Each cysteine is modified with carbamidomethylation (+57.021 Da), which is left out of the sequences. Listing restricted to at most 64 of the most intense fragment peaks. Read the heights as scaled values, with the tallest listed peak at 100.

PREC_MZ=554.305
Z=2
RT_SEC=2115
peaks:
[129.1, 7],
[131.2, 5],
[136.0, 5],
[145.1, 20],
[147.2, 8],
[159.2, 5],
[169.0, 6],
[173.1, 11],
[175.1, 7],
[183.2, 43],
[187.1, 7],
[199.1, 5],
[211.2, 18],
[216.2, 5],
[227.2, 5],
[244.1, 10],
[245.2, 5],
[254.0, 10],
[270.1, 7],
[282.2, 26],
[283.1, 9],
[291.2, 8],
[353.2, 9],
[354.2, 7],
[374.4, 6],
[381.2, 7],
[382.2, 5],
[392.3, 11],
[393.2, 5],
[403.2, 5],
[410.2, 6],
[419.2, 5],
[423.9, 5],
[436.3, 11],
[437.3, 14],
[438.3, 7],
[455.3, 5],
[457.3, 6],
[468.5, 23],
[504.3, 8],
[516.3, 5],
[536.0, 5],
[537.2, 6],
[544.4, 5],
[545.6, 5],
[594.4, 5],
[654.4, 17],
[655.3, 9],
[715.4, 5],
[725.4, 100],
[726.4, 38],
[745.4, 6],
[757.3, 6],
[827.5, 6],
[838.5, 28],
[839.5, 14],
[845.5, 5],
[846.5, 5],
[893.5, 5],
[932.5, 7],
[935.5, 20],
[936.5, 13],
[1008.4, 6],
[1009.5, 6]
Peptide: TAPIAVYTSGK
Certainty: 0.99
Modifications: none
Formula: C50H82N12O16
Calculated mass: 1106.5972 Da
Share of listed intensity explained: 51%
Bond coverage: 7 of 10
Matched peaks: 129.1 y1-18 | 145.1 a2 | 147.2 y1 | 173.1 b2 | 187.1 y2-17 | 270.1 b3 | 291.2 y3 | 392.3 y4 | 436.3 b5-18 | 468.5 y9^2+ | 537.2 y5-18 | 654.4 y6 | 655.3 y6 iso1 | 725.4 y7 | 726.4 y7 iso1 | 838.5 y8 | 839.5 y8 iso1 | 935.5 y9 | 936.5 y9 iso1

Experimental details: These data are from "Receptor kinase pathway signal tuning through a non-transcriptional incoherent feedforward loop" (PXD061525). Biological source: Arabidopsis thaliana. The study asks how CLE45 peptide signalling through the receptor kinase BAM3 regulates its downstream effector MAKR5 in Arabidopsis vascular development. MAKR5-GFP was immunoprecipitated from wild-type or bam3-2 backgrounds after mock or CLE45 treatment in three experiments (roots, seedlings, VISUAL-assay cotyledons). Interactors and MAKR5 phosphorylation were analysed by LC-MS/MS. Recorded for this sample: treatment: CLE45 peptide; material: roots; dose: 20 nM; time: 3 h treatment; extract: anti-GFP immunoprecipitate, gel lane 15-250 kDa. Digestion of the proteins employed trypsin. Acquisition was done on Orbitrap Fusion. Expect fragment mass errors of up to 0.5 m/z.